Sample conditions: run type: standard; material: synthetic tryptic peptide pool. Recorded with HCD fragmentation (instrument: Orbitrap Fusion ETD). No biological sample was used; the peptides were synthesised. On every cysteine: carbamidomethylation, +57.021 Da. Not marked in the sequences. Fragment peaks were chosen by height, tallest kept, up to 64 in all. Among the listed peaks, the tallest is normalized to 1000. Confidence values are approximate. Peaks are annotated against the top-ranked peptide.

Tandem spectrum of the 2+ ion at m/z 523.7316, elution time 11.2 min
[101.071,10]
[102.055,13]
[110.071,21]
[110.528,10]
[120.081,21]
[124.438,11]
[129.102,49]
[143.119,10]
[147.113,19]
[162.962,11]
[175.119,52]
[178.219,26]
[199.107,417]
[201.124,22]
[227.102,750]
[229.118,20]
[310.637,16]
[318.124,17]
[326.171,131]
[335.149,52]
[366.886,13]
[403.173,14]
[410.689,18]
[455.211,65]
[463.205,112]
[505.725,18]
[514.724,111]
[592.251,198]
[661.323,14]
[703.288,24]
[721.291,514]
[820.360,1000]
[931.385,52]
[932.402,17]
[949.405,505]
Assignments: 175.119 = y1 | 335.149 = y2 | 463.205 = y3 | 592.251 = y4 | 721.291 = y5 | 820.360 = y6 | 410.689 = y6(2+) | 949.405 = y7 | 227.102 = b2 | 326.171 = b3 | 455.211 = b4 | 318.124 = y2-17 | 703.288 = y5-18 | 931.385 = y7-18 | 199.107 = a2 | 514.724 = p-18(2+) | 201.124 = int. EV-28 | 229.118 = int. EV | 101.071 = Imm-Q | 102.055 = Imm-E | 932.402 = y7-18 iso1
Proposed peptide: PEVEEQCR (confidence 0.99)
Modified residues: only the fixed ones | Calculated monoisotopic mass: 1045.4499 Da | Precursor error: -1.2 ppm | Intensity explained: 94% | Bonds covered: 7 of 7 | Stretches of unproven order: none